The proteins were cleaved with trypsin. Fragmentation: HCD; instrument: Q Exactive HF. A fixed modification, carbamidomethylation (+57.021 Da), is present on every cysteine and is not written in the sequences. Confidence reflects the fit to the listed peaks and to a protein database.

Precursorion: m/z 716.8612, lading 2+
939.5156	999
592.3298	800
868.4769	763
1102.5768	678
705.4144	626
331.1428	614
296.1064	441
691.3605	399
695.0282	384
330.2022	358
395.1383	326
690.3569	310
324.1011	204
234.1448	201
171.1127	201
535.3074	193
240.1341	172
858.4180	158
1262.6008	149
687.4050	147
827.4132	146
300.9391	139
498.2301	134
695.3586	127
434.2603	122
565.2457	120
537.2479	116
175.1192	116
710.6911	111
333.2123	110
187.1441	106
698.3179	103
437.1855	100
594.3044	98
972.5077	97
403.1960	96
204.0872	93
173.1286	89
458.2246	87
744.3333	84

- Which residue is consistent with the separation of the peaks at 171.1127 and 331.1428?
  Observed 160.0301, residue mass 160.0306, matched to cysteine (C) with carbamidomethylation.

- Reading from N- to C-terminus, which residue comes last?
  K (lysine).

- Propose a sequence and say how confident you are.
  GLCYAYIGTTVSK, confident

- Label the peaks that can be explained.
  234.14 = y2; 333.21 = y3; 434.26 = y4; 535.31 = y5; 592.33 = y6; 705.41 = y7; 868.48 = y8; 939.52 = y9; 1102.58 = y10; 1262.60 = y11; 171.11 = b2; 331.14 = b3; 565.25 = b5; 687.41 = y7-18; 537.25 = a5; 296.11 = internal CY-28; 324.10 = internal CY; 395.14 = internal CYA; 437.19 = internal LCY
Probably co-isolated: ERPDM[+15.9949]VLIM[+15.9949]TVHPGFGGQK, charge 3, m/z 715.36; its peaks: 498.23 = b4; 690.36 = y7; 744.33 = b6; 827.41 = y8